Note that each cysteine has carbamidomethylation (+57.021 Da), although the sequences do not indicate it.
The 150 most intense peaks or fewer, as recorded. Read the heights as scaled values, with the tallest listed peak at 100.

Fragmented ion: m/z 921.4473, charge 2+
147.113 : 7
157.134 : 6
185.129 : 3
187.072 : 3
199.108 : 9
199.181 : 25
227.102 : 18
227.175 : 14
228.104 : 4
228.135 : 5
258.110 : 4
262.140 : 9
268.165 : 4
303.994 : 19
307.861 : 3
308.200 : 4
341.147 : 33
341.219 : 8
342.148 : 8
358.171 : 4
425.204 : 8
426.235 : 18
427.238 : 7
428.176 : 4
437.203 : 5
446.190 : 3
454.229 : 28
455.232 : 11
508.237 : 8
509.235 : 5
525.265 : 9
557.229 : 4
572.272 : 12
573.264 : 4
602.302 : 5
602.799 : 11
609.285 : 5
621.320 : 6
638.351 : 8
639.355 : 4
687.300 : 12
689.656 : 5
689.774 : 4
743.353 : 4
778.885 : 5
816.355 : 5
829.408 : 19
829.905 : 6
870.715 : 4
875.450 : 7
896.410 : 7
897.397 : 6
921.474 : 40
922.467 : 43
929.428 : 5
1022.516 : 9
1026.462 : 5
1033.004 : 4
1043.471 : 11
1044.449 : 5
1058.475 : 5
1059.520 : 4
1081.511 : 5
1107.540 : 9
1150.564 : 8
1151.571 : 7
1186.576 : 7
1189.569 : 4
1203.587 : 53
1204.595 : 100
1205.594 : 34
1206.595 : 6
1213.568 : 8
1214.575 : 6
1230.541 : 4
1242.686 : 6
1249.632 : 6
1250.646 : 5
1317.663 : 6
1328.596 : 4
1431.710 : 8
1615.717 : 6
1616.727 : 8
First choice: LLADTDGLNLEN[Deamidated]FYDK (99%)
Modifications: deamidation on N12 | Elemental formula: C82H124N18O30 | Bond coverage: 10 of 15 | Residues whose order the peaks leave open: A3-T5, G7-L8, L10-E11
Peaks accounted for: 147.113 y1, 199.181 a2, 227.175 b2, 262.140 y2, 425.204 y3, 572.272 y4, 687.300 y5, 929.428 y7, 1043.471 y8, 1213.568 y10, 1214.575 y10 13C, 1328.596 y11, 1615.717 y14, 1616.727 y14 13C

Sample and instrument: The sample derives from Bos taurus. Sample details: material: testes parenchyma. The peptides result from digestion with trypsin. Setup: Q Exactive, HCD.